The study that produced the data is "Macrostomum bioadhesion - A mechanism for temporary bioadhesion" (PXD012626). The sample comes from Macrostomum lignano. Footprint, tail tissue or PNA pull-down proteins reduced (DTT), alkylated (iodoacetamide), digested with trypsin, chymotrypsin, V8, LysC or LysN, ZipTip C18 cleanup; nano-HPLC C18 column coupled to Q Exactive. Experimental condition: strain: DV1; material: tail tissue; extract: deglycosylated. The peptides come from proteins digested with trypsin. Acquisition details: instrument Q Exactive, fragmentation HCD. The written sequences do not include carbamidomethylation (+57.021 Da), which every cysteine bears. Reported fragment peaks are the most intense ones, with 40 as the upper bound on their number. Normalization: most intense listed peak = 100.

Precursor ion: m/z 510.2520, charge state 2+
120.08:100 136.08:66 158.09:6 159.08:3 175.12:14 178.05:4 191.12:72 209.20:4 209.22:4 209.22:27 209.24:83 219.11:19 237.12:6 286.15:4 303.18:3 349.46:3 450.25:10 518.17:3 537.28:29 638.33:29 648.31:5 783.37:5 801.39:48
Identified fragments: 175.12 [y1], 303.18 [y3], 450.25 [y4], 537.28 [y5], 638.33 [y6], 801.39 [y7], 219.11 [b2], 158.09 [y1-NH3], 286.15 [y3-NH3], 783.37 [y7-H2O], 191.12 [a2], 120.08 [F immonium], 136.08 [Y immonium]
First choice: AFYTSFGAR
Match probability: 99%
Alternative assignments: -
Precursor mass error: +2.2 ppm | Share of listed intensity explained: 74% | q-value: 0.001 | Precursor neutral mass: 1018.489 Da | Stretches of unproven order: A1-F2, G7-A8